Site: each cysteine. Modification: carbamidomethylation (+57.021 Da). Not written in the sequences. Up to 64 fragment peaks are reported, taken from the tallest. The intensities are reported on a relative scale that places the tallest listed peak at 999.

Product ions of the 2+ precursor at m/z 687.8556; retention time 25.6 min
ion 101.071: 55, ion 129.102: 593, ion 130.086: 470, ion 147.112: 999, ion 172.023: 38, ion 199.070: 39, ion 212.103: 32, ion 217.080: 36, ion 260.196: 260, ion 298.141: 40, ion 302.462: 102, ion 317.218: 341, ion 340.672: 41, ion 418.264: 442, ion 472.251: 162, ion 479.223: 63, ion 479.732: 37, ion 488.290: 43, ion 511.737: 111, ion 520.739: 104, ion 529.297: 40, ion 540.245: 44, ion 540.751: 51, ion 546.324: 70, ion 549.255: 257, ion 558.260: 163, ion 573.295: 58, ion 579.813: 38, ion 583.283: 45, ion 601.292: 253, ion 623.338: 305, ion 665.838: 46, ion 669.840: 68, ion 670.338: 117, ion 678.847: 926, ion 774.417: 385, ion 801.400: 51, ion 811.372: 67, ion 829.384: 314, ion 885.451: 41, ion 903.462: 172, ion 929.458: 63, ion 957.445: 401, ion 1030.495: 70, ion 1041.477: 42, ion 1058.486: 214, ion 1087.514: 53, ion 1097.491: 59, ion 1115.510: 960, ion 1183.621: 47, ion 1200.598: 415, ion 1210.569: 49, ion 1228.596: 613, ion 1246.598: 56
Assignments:
147.112 → y1+ +K
260.196 → y2+ +I
317.218 → y3+ +G
418.264 → y4+ +T
546.324 → y5+ +Q
774.417 → y7+ +PM
903.462 → y8+ +E
579.813 → y10++ +VR
623.338 → y11++ +S
217.080 → b2+ +ES
472.251 → b4+ +VR
601.292 → b5+ +E
829.384 → b7+ +PM
957.445 → b8+ +Q
479.223 → b8++
1058.486 → b9+ +T
1115.510 → b10+ +G
558.260 → b10++
1228.596 → b11+ +I
129.102 → y1-H2O+
130.086 → y1-NH3+
529.297 → y5-NH3+
885.451 → y8-H2O+
199.070 → b2-H2O+
298.141 → b3-H2O+
583.283 → b5-H2O+
340.672 → b6-H2O++
811.372 → b7-H2O+
520.739 → b9-H2O++
1097.491 → b10-H2O+
549.255 → b10-H2O++
573.295 → a5+
1030.495 → a9+
1087.514 → a10+
1200.598 → a11+
678.847 → p-H2O++
101.071 → imm. Q
Candidate sequences: {"ESVREPMQTGIK": "99%"}
PTMs: none
Calculated mass: 1373.6973 Da
Intensity explained: 91%
Bonds covered: 9 of 11
Protein: ATP synthase subunit alpha (100118763, A0A7M6UW39)
Location: 176-187
Protein's organism: Nasonia vitripennis
Measured neutral mass: 1373.697 Da
Order not shown by the fragments: V3-R4, P6-M7

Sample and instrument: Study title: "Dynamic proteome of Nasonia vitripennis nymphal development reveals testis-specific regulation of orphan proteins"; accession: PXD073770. Sample organism: Nasonia vitripennis. The proteins had been digested by trypsin. The peptides were measured on Q Exactive HF.